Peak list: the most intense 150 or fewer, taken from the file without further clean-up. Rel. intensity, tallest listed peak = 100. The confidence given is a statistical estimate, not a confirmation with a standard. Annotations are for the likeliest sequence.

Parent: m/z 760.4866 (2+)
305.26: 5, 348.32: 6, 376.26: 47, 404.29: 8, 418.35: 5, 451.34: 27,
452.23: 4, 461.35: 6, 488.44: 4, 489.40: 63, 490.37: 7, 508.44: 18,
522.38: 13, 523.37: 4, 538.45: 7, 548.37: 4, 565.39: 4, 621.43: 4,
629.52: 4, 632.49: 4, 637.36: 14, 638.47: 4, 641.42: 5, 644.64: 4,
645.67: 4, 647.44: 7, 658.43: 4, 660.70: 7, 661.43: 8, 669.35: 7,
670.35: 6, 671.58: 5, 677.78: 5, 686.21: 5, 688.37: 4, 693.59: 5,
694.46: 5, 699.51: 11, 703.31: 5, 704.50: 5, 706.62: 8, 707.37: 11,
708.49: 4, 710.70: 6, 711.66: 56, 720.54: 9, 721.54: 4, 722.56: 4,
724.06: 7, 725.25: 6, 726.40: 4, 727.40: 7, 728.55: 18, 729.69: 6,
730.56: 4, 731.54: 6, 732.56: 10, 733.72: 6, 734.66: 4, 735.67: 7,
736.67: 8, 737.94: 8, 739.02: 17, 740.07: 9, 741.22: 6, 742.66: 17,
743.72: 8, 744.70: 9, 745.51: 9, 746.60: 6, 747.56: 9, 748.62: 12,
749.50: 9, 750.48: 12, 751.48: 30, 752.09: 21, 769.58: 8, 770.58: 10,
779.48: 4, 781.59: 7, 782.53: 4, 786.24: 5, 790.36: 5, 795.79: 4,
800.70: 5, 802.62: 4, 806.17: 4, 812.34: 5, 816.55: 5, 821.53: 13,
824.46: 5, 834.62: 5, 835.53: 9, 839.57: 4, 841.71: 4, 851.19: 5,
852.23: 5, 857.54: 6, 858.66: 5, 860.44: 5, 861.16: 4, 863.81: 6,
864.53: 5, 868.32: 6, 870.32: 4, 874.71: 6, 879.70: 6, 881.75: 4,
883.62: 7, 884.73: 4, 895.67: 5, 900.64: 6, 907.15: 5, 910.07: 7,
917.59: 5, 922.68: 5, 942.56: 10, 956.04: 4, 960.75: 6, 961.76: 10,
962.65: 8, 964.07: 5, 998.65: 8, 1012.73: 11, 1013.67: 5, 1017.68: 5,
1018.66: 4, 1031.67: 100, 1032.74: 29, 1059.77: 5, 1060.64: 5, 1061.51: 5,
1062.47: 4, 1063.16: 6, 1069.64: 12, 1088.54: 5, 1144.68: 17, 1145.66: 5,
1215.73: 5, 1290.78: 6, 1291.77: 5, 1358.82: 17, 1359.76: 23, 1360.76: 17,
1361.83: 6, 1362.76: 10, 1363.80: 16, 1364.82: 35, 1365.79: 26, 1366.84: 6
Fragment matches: y1 +K(tmtpro) 451.34, y2 +G 508.44, y3 +E 637.36, y4 +L 750.48, y5 +A 821.53, y7 +PL 1031.67, y8 +I 1144.68, b1 +(tmtpro)-A 376.26, b2 +I 489.40, b4 +PL 699.51, b5 +A 770.58, b6 +L 883.62, b7 +E 1012.73, b8 +G 1069.64, y4-H2O 732.56, y6-NH3 917.59, a1 348.32, a2 461.35, p-H2O^2 751.48, y1+i 452.23, y3+i 638.47, y4-H2O+i 733.72, b6+i 884.73, y7+i 1032.74, y8+i 1145.66
Possible identities: {"(tmtpro)-AIPLALEGK(tmtpro)": "99%"}
Mods: a TMTpro tag on the N-terminus and a TMTpro tag on K9 | Precursor mass error: -2.9 ppm | Explained intensity: 34% | Bonds covered: 7 of 8 | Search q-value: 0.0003 | Species: Homo sapiens | Observed mass: 1518.959 Da | Stretches of unproven order: P3-L4

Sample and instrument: The sample originates from Homo sapiens. Conditions of this sample: strain: HEK293T; material: cultured cells; extract: AHA-labelled newly synthesized proteins, streptavidin enrichment. Digestion protease: trypsin. Spectra from Orbitrap Fusion Lumos, fragmentation method CID. MS2 resolution: low (0.5 m/z tolerance).